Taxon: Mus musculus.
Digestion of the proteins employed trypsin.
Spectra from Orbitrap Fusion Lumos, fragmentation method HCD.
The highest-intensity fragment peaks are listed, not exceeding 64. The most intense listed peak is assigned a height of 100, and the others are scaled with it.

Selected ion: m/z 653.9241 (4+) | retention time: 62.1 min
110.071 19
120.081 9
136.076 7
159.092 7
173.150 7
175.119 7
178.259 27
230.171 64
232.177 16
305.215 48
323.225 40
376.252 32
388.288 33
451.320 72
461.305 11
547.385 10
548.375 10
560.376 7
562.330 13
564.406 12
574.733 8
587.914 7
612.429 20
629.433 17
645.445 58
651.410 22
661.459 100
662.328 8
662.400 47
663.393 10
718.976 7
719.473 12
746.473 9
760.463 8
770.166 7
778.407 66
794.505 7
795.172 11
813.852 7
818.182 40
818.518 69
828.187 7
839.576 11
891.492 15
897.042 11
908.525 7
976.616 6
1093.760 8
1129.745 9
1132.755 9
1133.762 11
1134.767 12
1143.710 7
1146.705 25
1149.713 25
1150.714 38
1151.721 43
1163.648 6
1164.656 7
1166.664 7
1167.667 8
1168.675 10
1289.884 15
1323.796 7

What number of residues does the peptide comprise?
It contains 12 residues.

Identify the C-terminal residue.
It is lysine (K).

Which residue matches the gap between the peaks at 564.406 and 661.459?
The residue matching the gap of 97.053 is proline (P), residue mass 97.053.

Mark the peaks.
451.320 → y1
564.406 → y2
661.459 → y3
1093.760 → y4
547.385 → y4^2
1289.884 → y6
645.445 → y6^2
574.733 → y7^3
612.429 → y8^3
746.473 → y11^3
376.252 → b1
562.330 → b2
778.407 → b4
891.492 → b5
1323.796 → b6
662.400 → b6^2
760.463 → b8^2
976.616 → b9^2
651.410 → b9^3
629.433 → internal K(+304.21)PV
159.092 → immonium W
305.215 → cleaved tag

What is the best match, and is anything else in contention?
* (+304.21)-AWTDIK(+304.21)PVK(+304.21)PIK(+304.21) - 0.99

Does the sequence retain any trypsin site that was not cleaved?
None were missed.

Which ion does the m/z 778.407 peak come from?
The peak at m/z 778.407 is assigned to b4, which represents the first 4 residues (AWTD), charge 1+.

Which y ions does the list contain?
y1, y2, y3, y4, y6, y7, y8 and y11.

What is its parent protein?
Microtubule-associated protein 6 (Map6, Q7TSJ2), residues 436 to 447.